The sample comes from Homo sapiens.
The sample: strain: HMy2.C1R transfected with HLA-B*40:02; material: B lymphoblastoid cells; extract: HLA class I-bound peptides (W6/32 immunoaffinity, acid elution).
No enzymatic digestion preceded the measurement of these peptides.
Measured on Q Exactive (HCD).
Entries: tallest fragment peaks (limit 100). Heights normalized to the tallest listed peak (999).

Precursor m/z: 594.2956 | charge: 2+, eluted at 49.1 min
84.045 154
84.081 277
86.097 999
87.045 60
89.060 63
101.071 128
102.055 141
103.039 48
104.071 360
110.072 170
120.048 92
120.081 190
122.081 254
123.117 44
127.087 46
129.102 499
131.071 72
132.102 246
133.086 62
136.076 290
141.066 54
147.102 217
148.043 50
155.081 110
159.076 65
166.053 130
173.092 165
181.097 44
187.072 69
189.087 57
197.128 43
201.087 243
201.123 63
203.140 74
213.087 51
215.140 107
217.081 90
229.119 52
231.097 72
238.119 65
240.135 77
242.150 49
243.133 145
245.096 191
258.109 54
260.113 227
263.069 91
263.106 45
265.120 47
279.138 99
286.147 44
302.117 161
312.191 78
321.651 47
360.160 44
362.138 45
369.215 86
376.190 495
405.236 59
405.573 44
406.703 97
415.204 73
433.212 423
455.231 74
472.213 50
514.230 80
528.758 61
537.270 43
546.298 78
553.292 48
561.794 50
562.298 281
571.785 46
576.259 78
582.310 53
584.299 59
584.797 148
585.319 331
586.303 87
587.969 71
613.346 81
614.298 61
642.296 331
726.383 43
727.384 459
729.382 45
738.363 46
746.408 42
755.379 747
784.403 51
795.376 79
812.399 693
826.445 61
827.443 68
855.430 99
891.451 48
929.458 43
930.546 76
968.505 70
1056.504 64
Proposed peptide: RENNQIGPM[+15.9949]L
Confidence in the match: very strong
Could also be: nothing close
Molecular formula: C48H82N16O17S; Explained intensity: 48%; Bonds covered: 7 of 9; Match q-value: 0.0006; Organism: Homo sapiens; Measured neutral mass: 1186.577 Da
Peaks accounted for:
- imm E-H2O, 84.045
- imm L/I, 86.097
- imm Q, 101.071
- imm E, 102.055
- y1, 132.102
- y2-CH4SO, 215.140
- y2, 279.138
- b2, 286.147
- int(GPM[+15.9949]), 302.117
- y3-CH4SO, 312.191
- b5^2+, 321.651
- y4-CH4SO, 369.215
- y3, 376.190
- b7^2+, 406.703
- y4-H2O, 415.204
- y4, 433.212
- b8^2+, 455.231
- b4, 514.230
- y5, 546.298
- precursor-CH4SO^2+, 562.298
- a5, 614.298
- b5, 642.296
- a6, 727.384
- b6-NH3, 738.363
- b6, 755.379
- a7, 784.403
- b7-NH3, 795.376
- b7, 812.399
- b8-H2O, 891.451
- b9, 1056.504